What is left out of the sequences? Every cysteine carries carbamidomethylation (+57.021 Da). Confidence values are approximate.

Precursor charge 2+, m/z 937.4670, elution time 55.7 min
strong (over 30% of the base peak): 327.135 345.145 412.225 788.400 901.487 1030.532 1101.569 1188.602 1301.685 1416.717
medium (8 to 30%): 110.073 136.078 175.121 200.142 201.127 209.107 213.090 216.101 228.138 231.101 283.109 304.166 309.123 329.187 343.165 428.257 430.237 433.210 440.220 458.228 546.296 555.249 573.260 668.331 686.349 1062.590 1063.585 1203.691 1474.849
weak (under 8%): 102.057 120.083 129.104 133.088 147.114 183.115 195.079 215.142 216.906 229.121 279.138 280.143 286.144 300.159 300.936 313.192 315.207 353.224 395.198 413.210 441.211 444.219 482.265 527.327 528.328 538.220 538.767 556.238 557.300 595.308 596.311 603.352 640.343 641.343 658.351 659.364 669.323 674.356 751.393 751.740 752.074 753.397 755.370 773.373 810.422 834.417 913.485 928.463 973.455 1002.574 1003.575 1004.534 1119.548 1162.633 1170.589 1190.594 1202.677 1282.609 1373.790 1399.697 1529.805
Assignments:
175.121,y1
304.166,y2
433.210,y3
546.296,y4
674.356,y5
788.400,y6
901.487,y7
1030.532,y8
1101.569,y9
1188.602,y10
1301.685,y11
1416.717,y12
1529.805,y13
231.101,b2
345.145,b3
458.228,b4
573.260,b5
686.349,b6
773.373,b7
973.455,b9
1170.589,y10-H2O
1399.697,y12-NH3
213.090,b2-H2O
327.135,b3-H2O
440.220,b4-H2O
555.249,b5-H2O
556.238,b5-NH3
668.331,b6-H2O
669.323,b6-NH3
755.370,b7-H2O
102.057,a1
430.237,a4
658.351,a6
928.463,p-H2O²⁺
183.115,internal LS-H2O
200.142,internal NI-CO
201.127,internal LS
216.101,internal TN
228.138,internal NI
229.121,internal ID
329.187,internal TNI
343.165,internal NID
444.219,internal TNID
Proposed peptides:
#1 ETNIDLSAEINQLEER 90%
Modifications: none; Formula: C77H128N22O32; Mass error: +6.9 ppm; Matched intensity: 67%; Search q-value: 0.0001; From protein: Acetyl-coenzyme A carboxylase carboxyl transferase subunit alpha (accA, A0A1D2LE85); Order not shown by the fragments: E1-T2

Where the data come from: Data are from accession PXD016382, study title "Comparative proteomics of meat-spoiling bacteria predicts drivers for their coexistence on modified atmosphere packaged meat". Sample details: material: bacterial cells; medium: meat simulation medium; time: exponential growth phase. Cleavage enzyme: trypsin. Mass spectrometer Q Exactive HF-X, fragmentation HCD.